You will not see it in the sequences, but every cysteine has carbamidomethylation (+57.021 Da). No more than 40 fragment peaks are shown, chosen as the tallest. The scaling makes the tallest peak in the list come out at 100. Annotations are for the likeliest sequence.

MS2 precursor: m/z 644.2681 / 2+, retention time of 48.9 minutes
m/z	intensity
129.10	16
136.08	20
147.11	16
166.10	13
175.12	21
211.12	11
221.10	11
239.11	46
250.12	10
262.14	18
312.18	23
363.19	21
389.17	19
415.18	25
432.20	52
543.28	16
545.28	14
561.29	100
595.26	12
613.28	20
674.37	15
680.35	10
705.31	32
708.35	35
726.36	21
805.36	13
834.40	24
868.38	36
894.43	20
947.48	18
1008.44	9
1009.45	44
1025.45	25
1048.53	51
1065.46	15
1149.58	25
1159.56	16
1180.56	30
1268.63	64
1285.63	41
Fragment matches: 175.12 = y1 +R | 432.20 = y3 +PC | 545.28 = y4 +I | 705.31 = y5 +C | 868.38 = y6 +Y | 1008.44 = y8-64 | 1065.46 = y9-64 | 136.08 = imm(Y)
Putative peptide: SAGGM[Oxidation]YCIPCR (prob. 99%)
Mods: oxidation on M5; Precursor error: +0.8 ppm; Matched intensity: 19%; Precursor neutral mass: 1286.522 Da; Specificity: one end was not made by the enzyme

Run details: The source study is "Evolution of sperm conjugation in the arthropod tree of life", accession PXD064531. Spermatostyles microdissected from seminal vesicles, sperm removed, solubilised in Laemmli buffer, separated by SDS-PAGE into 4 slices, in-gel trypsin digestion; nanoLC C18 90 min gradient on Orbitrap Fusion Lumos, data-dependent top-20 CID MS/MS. Recorded for this sample: organism: Cuerna striata; material: spermatostyles (pooled from several males); extract: SDS-PAGE gel slice, in-gel tryptic digest; fraction: gel slice 4. Protein digestion was performed with trypsin. The instrument in this experiment was Orbitrap Fusion Lumos.